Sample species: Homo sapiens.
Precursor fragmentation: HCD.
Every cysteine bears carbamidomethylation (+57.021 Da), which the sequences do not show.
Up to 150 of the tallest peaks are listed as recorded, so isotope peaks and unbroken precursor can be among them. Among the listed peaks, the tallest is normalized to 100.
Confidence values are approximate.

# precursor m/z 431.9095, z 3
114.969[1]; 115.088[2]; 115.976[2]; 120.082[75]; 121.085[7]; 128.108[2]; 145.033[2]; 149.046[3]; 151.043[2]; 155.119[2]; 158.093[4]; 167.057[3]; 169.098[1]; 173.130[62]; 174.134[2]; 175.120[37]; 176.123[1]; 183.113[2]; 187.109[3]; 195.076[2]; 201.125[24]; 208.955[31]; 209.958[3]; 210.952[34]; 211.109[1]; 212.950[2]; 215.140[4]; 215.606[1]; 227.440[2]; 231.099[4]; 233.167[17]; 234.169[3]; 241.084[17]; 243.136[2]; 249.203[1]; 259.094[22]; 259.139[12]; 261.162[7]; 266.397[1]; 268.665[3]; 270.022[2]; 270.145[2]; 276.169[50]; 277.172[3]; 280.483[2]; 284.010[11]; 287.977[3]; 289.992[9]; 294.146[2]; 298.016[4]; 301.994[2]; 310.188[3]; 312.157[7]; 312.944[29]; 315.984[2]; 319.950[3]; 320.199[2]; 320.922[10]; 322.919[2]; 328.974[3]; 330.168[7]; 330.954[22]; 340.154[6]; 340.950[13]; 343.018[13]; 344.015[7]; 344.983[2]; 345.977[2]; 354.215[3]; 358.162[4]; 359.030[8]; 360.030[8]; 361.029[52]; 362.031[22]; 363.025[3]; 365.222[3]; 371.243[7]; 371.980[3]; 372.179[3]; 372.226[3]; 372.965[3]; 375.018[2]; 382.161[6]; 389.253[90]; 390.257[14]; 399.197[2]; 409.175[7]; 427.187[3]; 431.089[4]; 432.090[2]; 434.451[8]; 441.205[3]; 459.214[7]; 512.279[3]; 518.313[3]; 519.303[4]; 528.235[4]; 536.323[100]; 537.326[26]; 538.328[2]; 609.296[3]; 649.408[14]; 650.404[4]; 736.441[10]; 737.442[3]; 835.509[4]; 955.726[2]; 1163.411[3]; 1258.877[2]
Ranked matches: {"SLEEVSLFLTR": 0.99}
Mods: none; Calculated mass: 1292.6976 Da; From protein: Pleckstrin homology domain-containing family S member 1 (PLEKHS1, Q5SXH7); Protein positions: 374-384; Neutral mass: 1292.707 Da; Order taken from the database: S1-L2
Annotation:
mz,ion
120.082,F immonium
121.085,F immonium isotope
158.093,y1-NH3
169.098,internal VS-H2O
173.130,a2
174.134,a2 isotope
175.120,y1
176.123,y1 isotope
183.113,b2-H2O
187.109,internal VS
201.125,b2
215.140,internal LT
231.099,internal EE-CO
233.167,internal LF-CO
234.169,internal LF-CO isotope
241.084,internal EE-H2O
243.136,internal LE
259.094,internal EE
259.139,y2-NH3
261.162,internal LF
268.665,y4++
276.169,y2
277.172,y2 isotope
312.157,b3-H2O
330.168,b3
340.154,internal EEV-H2O
358.162,internal EEV
371.243,y3-H2O
372.179,internal LEE
372.226,y3-NH3
389.253,y3
390.257,y3 isotope
441.205,b4-H2O
459.214,b4
518.313,y4-H2O
536.323,y4
537.326,y4 isotope
538.328,y4 2nd isotope
649.408,y5
736.441,y6
737.442,y6 isotope
835.509,y7